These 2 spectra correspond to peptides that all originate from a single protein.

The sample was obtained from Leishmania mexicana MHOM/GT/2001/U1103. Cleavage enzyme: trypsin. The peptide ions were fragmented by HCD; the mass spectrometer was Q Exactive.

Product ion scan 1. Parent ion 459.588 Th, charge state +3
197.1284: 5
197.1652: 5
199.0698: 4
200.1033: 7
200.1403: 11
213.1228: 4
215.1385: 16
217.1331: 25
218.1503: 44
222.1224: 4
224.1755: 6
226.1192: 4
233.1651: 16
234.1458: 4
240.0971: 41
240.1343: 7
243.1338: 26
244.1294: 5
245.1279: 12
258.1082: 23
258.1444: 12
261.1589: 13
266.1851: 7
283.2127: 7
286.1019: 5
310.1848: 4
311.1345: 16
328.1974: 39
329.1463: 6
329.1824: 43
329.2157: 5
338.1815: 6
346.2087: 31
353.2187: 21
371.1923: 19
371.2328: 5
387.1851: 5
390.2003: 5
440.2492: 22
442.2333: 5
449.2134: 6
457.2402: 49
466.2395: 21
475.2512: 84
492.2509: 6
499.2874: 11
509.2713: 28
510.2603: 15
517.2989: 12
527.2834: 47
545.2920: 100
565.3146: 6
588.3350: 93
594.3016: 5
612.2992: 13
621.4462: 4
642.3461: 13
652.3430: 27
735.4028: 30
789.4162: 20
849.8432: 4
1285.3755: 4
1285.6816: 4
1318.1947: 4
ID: KLESSPFIEQAK
Match confidence: very high
Fragment assignments: 200.1033 [int QA], 200.1403 [y2-H2O], 215.1385 [int LE-CO], 217.1331 [int PF-CO], 218.1503 [y2], 224.1755 [b2-H2O], 233.1651 [int FI-CO], 240.0971 [int EQ-H2O], 243.1338 [int LE], 245.1279 [int PF], 258.1082 [int EQ], 261.1589 [int FI], 311.1345 [int EQA-H2O], 328.1974 [y3-H2O], 329.1463 [int EQA], 329.1824 [y3-NH3], 346.2087 [y3], 353.2187 [b3-H2O], 371.1923 [int IEQ], 371.2328 [b3], 390.2003 [int FIE], 440.2492 [b4-H2O], 442.2333 [int IEQA], 457.2402 [y4-H2O], 475.2512 [y4], 517.2989 [a5], 527.2834 [b5-H2O], 545.2920 [b5], 588.3350 [y5], 642.3461 [b6], 735.4028 [y6], 789.4162 [b7]

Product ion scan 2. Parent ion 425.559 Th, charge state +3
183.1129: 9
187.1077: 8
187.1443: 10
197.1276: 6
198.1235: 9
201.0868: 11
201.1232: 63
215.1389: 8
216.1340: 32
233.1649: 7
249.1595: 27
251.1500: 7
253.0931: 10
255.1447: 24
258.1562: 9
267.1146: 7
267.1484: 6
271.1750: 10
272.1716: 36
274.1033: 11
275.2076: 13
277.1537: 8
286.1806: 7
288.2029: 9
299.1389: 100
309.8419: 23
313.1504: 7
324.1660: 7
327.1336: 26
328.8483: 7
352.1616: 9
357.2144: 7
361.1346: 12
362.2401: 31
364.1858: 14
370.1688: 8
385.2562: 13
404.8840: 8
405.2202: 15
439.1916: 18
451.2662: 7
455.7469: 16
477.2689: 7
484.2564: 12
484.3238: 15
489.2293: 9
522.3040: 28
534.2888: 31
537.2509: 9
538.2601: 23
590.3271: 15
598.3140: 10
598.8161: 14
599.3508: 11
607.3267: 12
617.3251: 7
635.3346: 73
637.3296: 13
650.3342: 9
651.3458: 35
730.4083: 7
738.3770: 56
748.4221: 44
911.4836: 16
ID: SIYYITGDSKK
Match confidence: very high
Fragment assignments: 183.1129 [b2-H2O], 201.1232 [b2], 274.1033 [int TGD], 275.2076 [y2], 361.1346 [int TGDS], 362.2401 [y3], 364.1858 [b3], 477.2689 [y4], 534.2888 [y5], 617.3251 [y6-H2O], 635.3346 [y6], 730.4083 [y7-H2O], 748.4221 [y7], 911.4836 [y8]

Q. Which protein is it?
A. Heat shock protein 83-1 (LMXM_32_0312, E9B3L2).

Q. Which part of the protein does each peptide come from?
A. SIYYITGDSKK (462-472), KLESSPFIEQAK (473-484).

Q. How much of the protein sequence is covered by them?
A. In residues: 23 of 701, or 3%.